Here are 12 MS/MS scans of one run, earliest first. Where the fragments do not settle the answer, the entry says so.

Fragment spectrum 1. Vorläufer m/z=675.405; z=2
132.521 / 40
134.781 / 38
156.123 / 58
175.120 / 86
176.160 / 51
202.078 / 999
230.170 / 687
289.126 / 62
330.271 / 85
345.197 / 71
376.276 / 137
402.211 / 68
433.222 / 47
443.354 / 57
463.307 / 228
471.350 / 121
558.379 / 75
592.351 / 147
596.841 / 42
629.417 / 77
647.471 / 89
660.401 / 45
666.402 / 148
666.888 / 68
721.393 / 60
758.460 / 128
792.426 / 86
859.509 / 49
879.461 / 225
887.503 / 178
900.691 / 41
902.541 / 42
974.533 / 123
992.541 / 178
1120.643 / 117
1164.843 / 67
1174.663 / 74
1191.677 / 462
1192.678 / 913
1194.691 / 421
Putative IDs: {"K(+229.16)LSAEESK(+229.16)": "moderate", "(+229.16)-KLSAEESK(+229.16)": "very weak"}
Too few site-determining ions to place the modification firmly.
Measured neutral mass: 1348.795 Da
Annotation for the first candidate: 230.170 (cleaved tag) | 463.307 (y2) | 879.461 (y6) | 992.541 (y7) | 887.503 (b6) | 666.402 (precursor-H2O^2) | 592.351 (y3) | 376.276 (y1) | 758.460 (b5) | 974.533 (b7) | 471.350 (b2) | 792.426 (y5) | 330.271 (a1) | 629.417 (b4) | 558.379 (b3) | 666.888 (precursor-NH3^2) | 721.393 (y4) | 443.354 (a2) | 859.509 (a6)

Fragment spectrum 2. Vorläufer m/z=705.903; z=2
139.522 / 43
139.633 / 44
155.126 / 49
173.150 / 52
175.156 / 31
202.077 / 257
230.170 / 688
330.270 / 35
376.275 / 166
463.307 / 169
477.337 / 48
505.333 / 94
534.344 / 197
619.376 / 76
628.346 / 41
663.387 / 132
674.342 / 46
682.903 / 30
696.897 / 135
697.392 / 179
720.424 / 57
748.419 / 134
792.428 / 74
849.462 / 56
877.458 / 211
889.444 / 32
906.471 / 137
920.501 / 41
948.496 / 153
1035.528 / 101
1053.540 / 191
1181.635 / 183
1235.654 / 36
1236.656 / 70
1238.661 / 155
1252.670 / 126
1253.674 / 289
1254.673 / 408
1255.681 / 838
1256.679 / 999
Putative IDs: {"K(+229.16)FNEEASK(+229.16)": "weak", "(+229.16)-KFNEEASK(+229.16)": "weak"}
Too few site-determining ions to place the modification firmly.
Measured neutral mass: 1409.791 Da
Annotation for the first candidate: 230.170 (cleaved tag) | 877.458 (b5) | 534.344 (y3) | 1053.540 (y7) | 697.392 (precursor-NH3^2) | 463.307 (y2) | 376.275 (y1) | 948.496 (b6) | 906.471 (y6) | 696.897 (precursor-H2O^2) | 748.419 (b4) | 663.387 (y4) | 1035.528 (b7) | 505.333 (b2) | 619.376 (b3) | 792.428 (y5) | 720.424 (a4) | 849.462 (a5) | 477.337 (a2) | 920.501 (a6) | 330.270 (a1) | 889.444 (y6-NH3)

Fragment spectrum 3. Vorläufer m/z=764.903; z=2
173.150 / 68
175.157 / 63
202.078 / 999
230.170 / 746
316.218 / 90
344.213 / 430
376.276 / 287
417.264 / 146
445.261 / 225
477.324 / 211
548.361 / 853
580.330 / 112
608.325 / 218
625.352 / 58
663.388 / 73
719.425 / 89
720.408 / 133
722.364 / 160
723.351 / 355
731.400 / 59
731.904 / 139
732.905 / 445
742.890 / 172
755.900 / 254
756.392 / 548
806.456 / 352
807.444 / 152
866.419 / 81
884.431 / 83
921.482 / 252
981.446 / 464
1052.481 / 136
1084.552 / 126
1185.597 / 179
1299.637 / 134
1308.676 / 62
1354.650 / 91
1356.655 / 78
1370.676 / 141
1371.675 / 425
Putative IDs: {"(+229.16)-NTYNSGN(+0.98)ATK(+229.16)": "very strong"}
Measured neutral mass: 1527.791 Da
Stretches of unproven order: none
Annotation: 548.361 (y3) | 230.170 (cleaved tag) | 756.392 (precursor-NH3^2) | 981.446 (b7) | 344.213 (b1) | 376.276 (y1) | 755.900 (precursor-H2O^2) | 921.482 (y7) | 445.261 (b2) | 608.325 (b3) | 477.324 (y2) | 1185.597 (y9) | 722.364 (b4) | 807.444 (y6) | 417.264 (a2) | 1052.481 (b8) | 720.408 (y5) | 1084.552 (y8) | 580.330 (a3) | 316.218 (a1) | 866.419 (b6) | 663.388 (y4)

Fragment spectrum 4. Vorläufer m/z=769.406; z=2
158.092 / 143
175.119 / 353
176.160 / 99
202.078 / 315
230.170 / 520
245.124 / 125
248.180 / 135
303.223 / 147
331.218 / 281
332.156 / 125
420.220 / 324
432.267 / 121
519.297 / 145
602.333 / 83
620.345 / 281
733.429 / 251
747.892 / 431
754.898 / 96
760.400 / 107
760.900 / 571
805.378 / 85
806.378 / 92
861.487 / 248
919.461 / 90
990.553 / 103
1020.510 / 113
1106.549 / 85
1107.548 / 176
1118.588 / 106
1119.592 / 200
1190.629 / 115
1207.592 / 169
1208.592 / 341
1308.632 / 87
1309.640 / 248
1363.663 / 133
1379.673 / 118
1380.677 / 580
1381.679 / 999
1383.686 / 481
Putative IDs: {"(+229.16)-TTSTLQQEASSR": "very strong"}
Measured neutral mass: 1536.797 Da
Stretches of unproven order: Q7-E8, A9-S11
Annotation: 230.170 (cleaved tag) | 175.119 (y1) | 420.220 (y4) | 620.345 (b4) | 331.218 (b1) | 733.429 (b5) | 861.487 (b6) | 1207.592 (y11) | 303.223 (a1) | 519.297 (b3) | 158.092 (y1-NH3) | 332.156 (y3-NH3) | 245.124 (y2-NH3) | 432.267 (b2) | 760.400 (precursor-H2O^2) | 1118.588 (b8) | 1106.549 (y10) | 805.378 (y7) | 602.333 (b4-H2O)

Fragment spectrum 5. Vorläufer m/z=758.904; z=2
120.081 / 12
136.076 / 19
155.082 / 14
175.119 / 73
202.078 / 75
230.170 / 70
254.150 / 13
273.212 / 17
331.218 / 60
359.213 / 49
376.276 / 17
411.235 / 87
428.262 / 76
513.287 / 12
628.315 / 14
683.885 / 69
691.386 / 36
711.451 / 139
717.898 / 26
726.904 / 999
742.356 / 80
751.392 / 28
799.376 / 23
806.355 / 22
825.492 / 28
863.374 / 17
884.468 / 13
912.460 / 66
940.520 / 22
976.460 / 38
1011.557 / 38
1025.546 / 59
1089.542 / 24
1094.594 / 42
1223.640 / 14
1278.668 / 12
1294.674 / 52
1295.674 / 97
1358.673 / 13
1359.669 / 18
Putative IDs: {"(+229.16)-EM(+15.99)ANN(+0.98)GLIPGVR": "moderate", "(+229.16)-EM(+15.99)AN(+0.98)NGLIPGVR": "very weak"}
Too few site-determining ions to place the modification firmly.
Measured neutral mass: 1515.793 Da
Annotation for the first candidate: 726.904 (precursor-CH4SO^2) | 711.451 (y7) | 411.235 (y4-NH3) | 742.356 (b5-CH4SO) | 428.262 (y4) | 175.119 (y1) | 230.170 (cleaved tag) | 912.460 (b7-CH4SO) | 331.218 (a1) | 1025.546 (b8-CH4SO) | 359.213 (b1) | 1094.594 (y11-CH4SO) | 1011.557 (y10) | 976.460 (b7) | 1089.542 (b8) | 799.376 (b6-CH4SO) | 940.520 (y9) | 806.355 (b5) | 863.374 (b6) | 254.150 (int PGV) | 513.287 (b3-CH4SO)

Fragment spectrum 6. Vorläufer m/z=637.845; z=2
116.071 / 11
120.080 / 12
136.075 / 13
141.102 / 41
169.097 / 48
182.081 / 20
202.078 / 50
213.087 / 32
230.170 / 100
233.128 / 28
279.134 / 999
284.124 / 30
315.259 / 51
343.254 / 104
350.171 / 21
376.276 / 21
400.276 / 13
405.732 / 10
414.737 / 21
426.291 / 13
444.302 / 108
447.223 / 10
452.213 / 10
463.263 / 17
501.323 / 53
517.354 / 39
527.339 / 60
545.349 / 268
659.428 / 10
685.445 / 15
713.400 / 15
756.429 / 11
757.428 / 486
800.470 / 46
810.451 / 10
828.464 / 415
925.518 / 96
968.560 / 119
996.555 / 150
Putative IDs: {"(+229.16)-ITTPDAPAPY": "very strong"}
Measured neutral mass: 1273.675 Da
Stretches of unproven order: P4-D5
Annotation: 279.134 (y2) | 757.428 (b5) | 828.464 (b6) | 545.349 (b3) | 996.555 (b8) | 968.560 (a8) | 444.302 (b2) | 343.254 (b1) | 230.170 (cleaved tag) | 925.518 (b7) | 527.339 (b3-H2O) | 315.259 (a1) | 169.097 (int AP) | 800.470 (a6) | 141.102 (int AP-CO) | 517.354 (a3) | 213.087 (int PD) | 284.124 (int PDA) | 350.171 (y3) | 182.081 (y1) | 426.291 (b2-H2O) | 136.075 (Imm-Y) | 810.451 (b6-H2O) | 452.213 (int PDAPA) | 447.223 (y4)

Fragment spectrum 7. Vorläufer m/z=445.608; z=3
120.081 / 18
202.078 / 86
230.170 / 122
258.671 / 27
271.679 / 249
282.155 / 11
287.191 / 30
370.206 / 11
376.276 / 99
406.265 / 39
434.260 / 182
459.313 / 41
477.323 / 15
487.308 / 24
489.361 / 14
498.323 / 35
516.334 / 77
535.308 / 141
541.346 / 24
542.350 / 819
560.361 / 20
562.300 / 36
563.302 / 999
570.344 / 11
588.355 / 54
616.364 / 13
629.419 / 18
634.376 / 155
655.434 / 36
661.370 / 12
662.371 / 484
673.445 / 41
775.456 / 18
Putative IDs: {"(+229.16)-GFEVIT(-18.01)TK(+229.16)": "weak", "(+229.16)-GFEVITT(-18.01)K(+229.16)": "very weak"}
Too few site-determining ions to place the modification firmly.
Measured neutral mass: 1333.802 Da
Annotation for the first candidate: 563.302 (b3) | 542.350 (y3-H2O) | 662.371 (b4) | 271.679 (y3-H2O^2) | 434.260 (b2) | 634.376 (a4) | 535.308 (a3) | 230.170 (cleaved tag) | 376.276 (y1) | 459.313 (y2-H2O) | 673.445 (y4) | 406.265 (a2) | 655.434 (y4-H2O) | 287.191 (b1) | 560.361 (y3) | 775.456 (b5) | 120.081 (Imm-F) | 477.323 (y2)

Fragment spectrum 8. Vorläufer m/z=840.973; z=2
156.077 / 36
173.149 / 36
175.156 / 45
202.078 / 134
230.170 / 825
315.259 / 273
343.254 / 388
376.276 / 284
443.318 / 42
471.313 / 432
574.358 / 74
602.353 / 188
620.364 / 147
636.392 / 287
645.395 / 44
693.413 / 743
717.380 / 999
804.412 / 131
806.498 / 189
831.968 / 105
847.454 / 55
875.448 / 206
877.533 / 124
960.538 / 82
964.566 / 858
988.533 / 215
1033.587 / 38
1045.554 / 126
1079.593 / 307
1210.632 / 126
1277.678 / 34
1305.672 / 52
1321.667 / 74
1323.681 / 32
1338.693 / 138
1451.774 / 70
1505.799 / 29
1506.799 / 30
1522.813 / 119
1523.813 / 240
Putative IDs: {"(+229.16)-IQMN(+0.98)SAIGPYK(+229.16)": "very strong"}
Measured neutral mass: 1679.931 Da
Stretches of unproven order: P9-Y10
Annotation: 717.380 (b4) | 964.566 (y7) | 230.170 (cleaved tag) | 693.413 (y4) | 471.313 (b2) | 343.254 (b1) | 1079.593 (y8) | 636.392 (y3) | 376.276 (y1) | 315.259 (a1) | 988.533 (b7) | 875.448 (b6) | 806.498 (y5) | 602.353 (b3) | 1338.693 (y10) | 804.412 (b5) | 1210.632 (y9) | 1045.554 (b8) | 877.533 (y6) | 831.968 (precursor-H2O^2) | 960.538 (a7) | 574.358 (a3) | 1321.667 (y10-NH3) | 847.454 (a6) | 1305.672 (b10) | 443.318 (a2) | 1277.678 (a10)

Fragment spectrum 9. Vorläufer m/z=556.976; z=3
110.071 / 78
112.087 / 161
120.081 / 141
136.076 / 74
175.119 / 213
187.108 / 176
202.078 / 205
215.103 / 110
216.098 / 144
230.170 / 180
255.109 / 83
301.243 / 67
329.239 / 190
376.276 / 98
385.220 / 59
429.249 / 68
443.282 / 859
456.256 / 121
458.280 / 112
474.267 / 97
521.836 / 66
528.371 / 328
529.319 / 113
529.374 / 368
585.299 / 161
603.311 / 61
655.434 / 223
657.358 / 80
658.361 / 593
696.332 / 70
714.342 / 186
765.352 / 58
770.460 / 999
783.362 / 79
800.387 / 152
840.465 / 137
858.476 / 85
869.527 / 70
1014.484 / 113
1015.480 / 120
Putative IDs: not identified
Measured neutral mass: 1667.906 Da

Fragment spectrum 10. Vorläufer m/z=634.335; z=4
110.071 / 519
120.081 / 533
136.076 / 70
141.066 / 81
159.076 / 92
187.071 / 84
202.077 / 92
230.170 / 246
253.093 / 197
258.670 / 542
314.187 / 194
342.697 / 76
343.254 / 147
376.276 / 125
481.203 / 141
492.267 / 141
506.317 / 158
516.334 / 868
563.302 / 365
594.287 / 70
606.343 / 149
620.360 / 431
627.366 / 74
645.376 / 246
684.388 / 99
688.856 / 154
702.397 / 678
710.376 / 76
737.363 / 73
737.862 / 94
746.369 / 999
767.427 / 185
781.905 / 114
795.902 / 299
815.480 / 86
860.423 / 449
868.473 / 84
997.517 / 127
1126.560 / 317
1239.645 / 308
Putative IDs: {"(+229.16)-IYNFTEELHDVEIGEGT(-18.01)K(+229.16)": "strong"}
Measured neutral mass: 2533.311 Da
Stretches of unproven order: G16-T17
Annotation: 746.369 (b10^2) | 516.334 (y3) | 702.397 (y5) | 258.670 (y3^2) | 120.081 (Imm-F) | 110.071 (Imm-H) | 860.423 (b12^2) | 620.360 (b3) | 1126.560 (b7) | 1239.645 (b8) | 795.902 (b11^2) | 645.376 (y4) | 230.170 (cleaved tag) | 253.093 (int HD) | 314.187 (y4-H2O^2) | 767.427 (b4) | 506.317 (b2) | 688.856 (b9^2) | 343.254 (b1) | 481.203 (int HDVE) | 997.517 (b6) | 376.276 (y1) | 684.388 (y5-H2O) | 737.862 (b10-NH3^2) | 159.076 (int GE-CO) | 815.480 (y6) | 187.071 (int GE) | 868.473 (b5) | 141.066 (int GT(-18.01)) | 342.697 (y5-H2O^2) | 627.366 (y4-H2O) | 737.363 (b10-H2O^2) | 136.076 (Imm-Y)

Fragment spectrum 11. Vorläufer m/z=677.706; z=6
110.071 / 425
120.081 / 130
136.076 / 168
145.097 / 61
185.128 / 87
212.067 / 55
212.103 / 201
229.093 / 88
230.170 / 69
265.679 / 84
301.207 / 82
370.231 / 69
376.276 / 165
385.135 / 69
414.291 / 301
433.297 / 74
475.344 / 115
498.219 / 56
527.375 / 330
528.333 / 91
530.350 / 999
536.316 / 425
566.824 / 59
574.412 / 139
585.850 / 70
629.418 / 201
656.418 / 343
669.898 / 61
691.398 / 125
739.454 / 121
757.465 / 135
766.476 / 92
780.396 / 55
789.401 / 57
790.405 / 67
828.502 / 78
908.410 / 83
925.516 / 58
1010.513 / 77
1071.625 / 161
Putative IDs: {"(+229.16)-ALLETANNSPNIEILDHHYVIDIITQHHVPGK(+229.16) picked at isotope +1": "strong"}
Measured neutral mass: 4060.192 Da (M+1 peak)
Stretches of unproven order: N7-I24, T25-H27
Annotation: 530.350 (y3) | 110.071 (Imm-H) | 656.418 (b4) | 527.375 (b3) | 414.291 (b2) | 629.418 (y4) | 212.103 (int PN) | 136.076 (Imm-Y) | 376.276 (y1) | 757.465 (b5) | 739.454 (b5-H2O) | 766.476 (y5) | 229.093 (int NN) | 265.679 (y3^2) | 301.207 (b1) | 828.502 (b6) | 433.297 (y2) | 230.170 (cleaved tag) | 566.824 (y8^2) | 925.516 (b7-NH3)

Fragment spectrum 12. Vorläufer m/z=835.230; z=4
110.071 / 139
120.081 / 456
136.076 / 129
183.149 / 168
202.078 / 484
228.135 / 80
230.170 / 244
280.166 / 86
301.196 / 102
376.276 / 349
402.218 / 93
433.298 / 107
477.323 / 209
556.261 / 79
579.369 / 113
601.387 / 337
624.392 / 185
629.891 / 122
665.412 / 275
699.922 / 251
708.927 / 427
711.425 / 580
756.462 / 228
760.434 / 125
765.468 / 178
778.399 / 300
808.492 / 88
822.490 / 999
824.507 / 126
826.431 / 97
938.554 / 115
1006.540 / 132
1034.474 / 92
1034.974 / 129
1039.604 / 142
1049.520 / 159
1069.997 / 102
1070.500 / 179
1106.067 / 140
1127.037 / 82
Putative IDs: {"(+229.16)-K(+229.16)IETLNTASLNPISEEVTNISFTK(+229.16) picked at isotope +1": "very strong"}
Measured neutral mass: 3336.891 Da (M+1 peak)
Stretches of unproven order: K1-N6, P12-V17
Annotation: 822.490 (b11^2) | 711.425 (y4) | 120.081 (Imm-F) | 708.927 (b9^2) | 376.276 (y1) | 665.412 (b8^2) | 699.922 (b9-H2O^2) | 230.170 (cleaved tag) | 756.462 (b10-H2O^2) | 477.323 (y2) | 624.392 (y3) | 765.468 (b10^2) | 1039.604 (y7) | 824.507 (y5) | 629.891 (b7^2) | 938.554 (y6) | 579.369 (b6^2) | 228.135 (int LN) | 556.261 (int PISEE)

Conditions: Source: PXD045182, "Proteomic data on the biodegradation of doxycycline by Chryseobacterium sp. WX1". This one is from Chryseobacterium sp. P567. Experimental condition: strain: WX1; material: cells; time: 24 h; medium: doxycycline degradation medium. Proteolytic enzyme: trypsin. The measurements used Orbitrap Exploris 480 as the mass spectrometer and HCD for fragmentation.